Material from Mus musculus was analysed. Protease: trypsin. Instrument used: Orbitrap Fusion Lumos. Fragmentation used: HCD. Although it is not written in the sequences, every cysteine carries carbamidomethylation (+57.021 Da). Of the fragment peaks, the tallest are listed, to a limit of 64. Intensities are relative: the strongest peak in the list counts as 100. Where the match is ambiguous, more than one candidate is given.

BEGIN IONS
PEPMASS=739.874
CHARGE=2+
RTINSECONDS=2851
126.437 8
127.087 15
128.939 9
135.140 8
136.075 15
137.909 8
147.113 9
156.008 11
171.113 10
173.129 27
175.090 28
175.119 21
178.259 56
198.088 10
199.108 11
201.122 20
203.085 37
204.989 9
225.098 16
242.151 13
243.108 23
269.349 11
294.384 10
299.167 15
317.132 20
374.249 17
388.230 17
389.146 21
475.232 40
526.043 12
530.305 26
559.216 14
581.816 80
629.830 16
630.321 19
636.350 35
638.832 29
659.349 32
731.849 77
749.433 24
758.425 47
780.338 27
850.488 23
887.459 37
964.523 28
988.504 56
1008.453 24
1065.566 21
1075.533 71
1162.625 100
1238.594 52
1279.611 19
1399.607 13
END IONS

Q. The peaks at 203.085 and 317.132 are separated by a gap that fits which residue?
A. The separation is 114.047, consistent with asparagine (N) at residue mass 114.043.

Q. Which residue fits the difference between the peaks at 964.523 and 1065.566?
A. The residue mass of threonine (T) is 101.048, which matches the gap of 101.043.

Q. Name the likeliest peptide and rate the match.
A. AMNPTNTIFDAKR [0.99]

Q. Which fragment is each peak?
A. a2 = 175.090, y1 = 175.119, b2 = 203.085, b3 = 317.132, y3 = 374.249, y10^2 = 581.816, y11-H2O^2 = 629.830, y11-NH3^2 = 630.321, y5 = 636.350, y11^2 = 638.832, y6 = 749.433, y7 = 850.488, y8 = 964.523, y9 = 1065.566, y10 = 1162.625

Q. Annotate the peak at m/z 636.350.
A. Peak at m/z 636.350, assigned y5: the last 5 residues (FDAKR), charge 1+.